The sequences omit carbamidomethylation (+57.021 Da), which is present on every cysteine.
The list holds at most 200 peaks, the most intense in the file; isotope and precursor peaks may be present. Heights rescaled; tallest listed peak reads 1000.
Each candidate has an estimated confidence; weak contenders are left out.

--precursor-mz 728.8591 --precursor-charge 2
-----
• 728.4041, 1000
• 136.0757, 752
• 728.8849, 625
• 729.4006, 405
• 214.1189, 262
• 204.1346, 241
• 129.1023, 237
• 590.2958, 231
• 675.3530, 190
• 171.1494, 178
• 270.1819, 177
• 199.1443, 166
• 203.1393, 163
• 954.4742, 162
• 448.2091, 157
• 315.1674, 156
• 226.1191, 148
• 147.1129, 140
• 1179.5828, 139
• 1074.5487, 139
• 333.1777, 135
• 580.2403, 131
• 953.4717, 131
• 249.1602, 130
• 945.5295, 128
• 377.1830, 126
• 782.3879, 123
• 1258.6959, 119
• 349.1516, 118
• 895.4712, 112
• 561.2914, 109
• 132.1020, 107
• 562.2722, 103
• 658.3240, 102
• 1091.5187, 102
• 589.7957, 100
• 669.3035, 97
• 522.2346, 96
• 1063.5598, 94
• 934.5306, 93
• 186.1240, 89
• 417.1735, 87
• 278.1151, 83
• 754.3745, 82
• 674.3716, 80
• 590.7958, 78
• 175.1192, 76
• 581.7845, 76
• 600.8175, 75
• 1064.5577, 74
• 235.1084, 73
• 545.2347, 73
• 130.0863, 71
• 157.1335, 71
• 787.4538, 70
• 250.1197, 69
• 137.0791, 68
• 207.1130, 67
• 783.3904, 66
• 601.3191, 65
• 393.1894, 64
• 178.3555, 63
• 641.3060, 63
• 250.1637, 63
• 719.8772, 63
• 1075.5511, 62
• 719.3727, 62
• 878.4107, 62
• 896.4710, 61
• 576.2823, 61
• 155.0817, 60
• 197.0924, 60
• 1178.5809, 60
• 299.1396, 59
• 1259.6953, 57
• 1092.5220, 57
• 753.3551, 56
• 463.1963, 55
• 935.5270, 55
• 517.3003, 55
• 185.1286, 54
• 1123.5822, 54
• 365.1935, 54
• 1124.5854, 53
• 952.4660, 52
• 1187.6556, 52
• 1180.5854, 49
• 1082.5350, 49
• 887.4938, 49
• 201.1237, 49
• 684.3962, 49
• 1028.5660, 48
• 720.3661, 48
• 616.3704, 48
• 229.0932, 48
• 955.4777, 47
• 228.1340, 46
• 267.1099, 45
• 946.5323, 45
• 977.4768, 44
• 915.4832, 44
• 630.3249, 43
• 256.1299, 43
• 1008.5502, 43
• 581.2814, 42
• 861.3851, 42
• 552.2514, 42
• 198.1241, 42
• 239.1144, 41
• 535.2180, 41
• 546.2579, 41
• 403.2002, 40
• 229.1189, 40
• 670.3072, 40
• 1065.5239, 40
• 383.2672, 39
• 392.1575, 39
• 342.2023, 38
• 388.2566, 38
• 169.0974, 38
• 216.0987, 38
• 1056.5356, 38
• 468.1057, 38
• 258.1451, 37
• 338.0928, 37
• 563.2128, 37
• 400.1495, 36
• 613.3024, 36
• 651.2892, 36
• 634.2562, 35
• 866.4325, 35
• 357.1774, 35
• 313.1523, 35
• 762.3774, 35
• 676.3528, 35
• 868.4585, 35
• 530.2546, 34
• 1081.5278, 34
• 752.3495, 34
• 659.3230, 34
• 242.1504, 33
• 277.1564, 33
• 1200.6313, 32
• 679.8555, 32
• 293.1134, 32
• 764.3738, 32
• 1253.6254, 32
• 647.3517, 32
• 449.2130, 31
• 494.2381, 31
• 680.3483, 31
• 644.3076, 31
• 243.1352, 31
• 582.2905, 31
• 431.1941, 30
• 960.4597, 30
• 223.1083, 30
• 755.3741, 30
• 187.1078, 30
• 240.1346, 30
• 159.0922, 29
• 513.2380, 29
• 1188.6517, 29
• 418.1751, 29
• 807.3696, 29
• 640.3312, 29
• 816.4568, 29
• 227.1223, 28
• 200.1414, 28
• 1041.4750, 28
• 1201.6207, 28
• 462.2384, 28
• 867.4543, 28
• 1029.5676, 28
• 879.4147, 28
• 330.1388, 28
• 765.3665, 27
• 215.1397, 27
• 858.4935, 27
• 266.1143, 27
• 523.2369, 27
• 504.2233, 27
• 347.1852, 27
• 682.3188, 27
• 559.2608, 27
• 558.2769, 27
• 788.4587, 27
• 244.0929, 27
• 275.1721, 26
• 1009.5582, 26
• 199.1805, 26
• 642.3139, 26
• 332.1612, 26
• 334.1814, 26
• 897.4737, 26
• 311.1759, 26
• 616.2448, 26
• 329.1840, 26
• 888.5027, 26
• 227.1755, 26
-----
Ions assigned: 132.1020 y1, 203.1393 y2, 895.4712 y8, 214.1189 b2, 377.1830 b3, 562.2722 b5, 675.3530 b6, 762.3774 b7, 977.4768 b9, 1091.5187 b10, 185.1286 y2-18, 462.2384 y4-18, 764.3738 y7-18, 878.4107 y8-17, 197.0924 b2-17, 431.1941 b4-17, 545.2347 b5-17, 658.3240 b6-17, 960.4597 b9-17, 186.1240 a2, 647.3517 a6, 315.1674 internal-NIS, 349.1516 internal-NYA, 392.1575 internal-NNY, 417.1735 internal-STNN, 463.1963 internal-NYAN, 136.0757 imm Y, 137.0791 imm Y iso1, 418.1751 internal-STNN iso1, 659.3230 b6-17 iso1, 676.3528 b6 iso1, 879.4147 y8-17 iso1, 896.4710 y8 iso1, 897.4737 y8 iso2, 1092.5220 b10 iso1
Possible peptides:
  VNYANISTNNYAL, 0.99
Modified residues: none
Formula: C64H97N17O22
Mass error: +2.9 ppm
Share of listed intensity explained: 23%
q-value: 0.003
Neutral mass: 1455.704 Da
Termini: one end was not made by the enzyme
Order not fixed by the main ion series: V1-N2, A4-N5, T8-N9

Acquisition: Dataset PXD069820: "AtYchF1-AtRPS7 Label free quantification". This sample is of Arabidopsis thaliana origin. Sample conditions: material: whole seedlings; time: 11 days old. The enzyme used for digestion was trypsin. Instrument: Orbitrap Fusion Lumos (fragmentation by HCD).